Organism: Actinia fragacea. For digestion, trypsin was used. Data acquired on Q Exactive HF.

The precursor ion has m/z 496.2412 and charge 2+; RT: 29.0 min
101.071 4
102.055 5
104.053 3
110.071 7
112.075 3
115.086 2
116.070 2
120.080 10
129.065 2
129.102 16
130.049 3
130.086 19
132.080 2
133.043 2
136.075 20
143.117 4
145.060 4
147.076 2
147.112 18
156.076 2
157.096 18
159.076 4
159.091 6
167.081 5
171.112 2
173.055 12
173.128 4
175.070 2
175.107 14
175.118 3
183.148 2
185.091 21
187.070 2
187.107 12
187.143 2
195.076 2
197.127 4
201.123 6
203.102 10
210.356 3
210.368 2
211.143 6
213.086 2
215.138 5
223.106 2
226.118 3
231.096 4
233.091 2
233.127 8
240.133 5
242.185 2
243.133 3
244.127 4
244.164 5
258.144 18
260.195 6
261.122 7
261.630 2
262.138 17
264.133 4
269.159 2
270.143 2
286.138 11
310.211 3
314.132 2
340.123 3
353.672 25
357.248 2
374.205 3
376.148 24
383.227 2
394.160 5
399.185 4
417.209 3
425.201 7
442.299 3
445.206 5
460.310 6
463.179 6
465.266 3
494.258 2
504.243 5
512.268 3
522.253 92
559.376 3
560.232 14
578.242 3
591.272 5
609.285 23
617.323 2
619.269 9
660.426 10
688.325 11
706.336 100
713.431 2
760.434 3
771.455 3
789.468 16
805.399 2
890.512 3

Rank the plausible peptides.
DGIPSPYDK
Estimated confidence: near certain
Could also be: none in contention

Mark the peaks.
129.102 y1-H2O+ | 130.086 y1-NH3+ | 136.075 imm. Y | 143.117 GI-CO internal | 145.060 a2+ | 147.112 y1+ | 157.096 PS-CO internal | 167.081 PS-H2O internal | 171.112 GI internal | 173.055 b2+ | 183.148 IP-CO internal | 185.091 PS internal | 211.143 IP internal | 233.127 PY-CO internal | 244.127 y2-H2O+ | 258.144 a3+ | 261.122 PY internal | 261.630 y4++ | 262.138 y2+ | 286.138 b3+ | 353.672 y6++ | 376.148 PYD internal | 425.201 y3+ | 445.206 PSPY internal | 463.179 SPYD internal | 504.243 y4-H2O+ | 522.253 y4+ | 560.232 PSPYD internal | 591.272 y5-H2O+ | 609.285 y5+ | 688.325 y6-H2O+ | 706.336 y6+

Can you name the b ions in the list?
b2 and b3.

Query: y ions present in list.
y1, y2, y3, y4, y5 and y6.

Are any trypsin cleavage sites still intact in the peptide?
None.